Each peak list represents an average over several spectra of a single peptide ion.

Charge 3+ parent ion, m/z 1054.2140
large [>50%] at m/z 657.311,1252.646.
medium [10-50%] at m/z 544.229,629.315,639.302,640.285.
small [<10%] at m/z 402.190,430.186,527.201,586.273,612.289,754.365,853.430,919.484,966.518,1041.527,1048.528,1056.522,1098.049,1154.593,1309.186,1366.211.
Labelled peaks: a5 at 402.190, b5 at 430.186, b6-NH3 at 527.201, b6 at 544.229, a7 at 629.315, b7-H2O at 639.302, b7-NH3 at 640.285, b7 at 657.311, b8 at 754.365, b9 at 853.430, y17++ at 919.484, b10 at 966.518, precursor-NH3+++ at 1048.528, y21++ at 1098.049, y22++ at 1154.593, y24++ at 1252.646, y25++ at 1309.186, y26++ at 1366.211
Top hit: AADTANIPVINAGDGPGQHPTQALLDVYTIK
Probability correct: 0.60

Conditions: This sample is of Zea mays origin. Which fragmentation method? CID.